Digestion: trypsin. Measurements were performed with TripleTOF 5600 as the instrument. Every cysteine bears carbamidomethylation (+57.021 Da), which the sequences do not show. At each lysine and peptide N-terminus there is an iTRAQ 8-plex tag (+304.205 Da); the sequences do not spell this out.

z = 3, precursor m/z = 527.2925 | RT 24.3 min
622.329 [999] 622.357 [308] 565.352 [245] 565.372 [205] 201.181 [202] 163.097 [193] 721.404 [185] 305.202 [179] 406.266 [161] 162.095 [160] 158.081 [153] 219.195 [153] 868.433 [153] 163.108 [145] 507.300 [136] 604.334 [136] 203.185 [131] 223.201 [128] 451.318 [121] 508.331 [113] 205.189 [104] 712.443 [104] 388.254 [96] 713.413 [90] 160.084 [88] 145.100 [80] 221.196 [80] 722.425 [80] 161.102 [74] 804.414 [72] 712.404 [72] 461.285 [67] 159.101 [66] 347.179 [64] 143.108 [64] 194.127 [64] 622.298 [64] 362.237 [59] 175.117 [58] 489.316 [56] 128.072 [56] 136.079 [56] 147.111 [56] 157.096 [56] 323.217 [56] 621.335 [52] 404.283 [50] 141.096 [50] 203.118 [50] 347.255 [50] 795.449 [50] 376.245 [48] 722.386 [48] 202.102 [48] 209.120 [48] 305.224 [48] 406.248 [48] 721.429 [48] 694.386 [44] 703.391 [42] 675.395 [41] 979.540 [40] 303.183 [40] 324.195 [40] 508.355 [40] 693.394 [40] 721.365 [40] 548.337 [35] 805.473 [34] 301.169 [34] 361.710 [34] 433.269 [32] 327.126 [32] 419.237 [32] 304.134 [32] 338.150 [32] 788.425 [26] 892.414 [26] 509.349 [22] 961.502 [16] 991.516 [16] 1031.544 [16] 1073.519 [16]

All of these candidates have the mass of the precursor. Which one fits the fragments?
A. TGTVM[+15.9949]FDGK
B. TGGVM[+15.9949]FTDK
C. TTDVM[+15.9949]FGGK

TTDVM[+15.9949]FGGK, choice C.

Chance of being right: 0.99
Annotation: 622.33 is b3; 565.35 is y3; 721.40 is b4; 406.27 is b1; 868.43 is b5; 507.30 is b2; 604.33 is b3-H2O; 451.32 is y1; 508.33 is y2; 712.44 is y4; 703.39 is b4-H2O; 548.34 is y3-NH3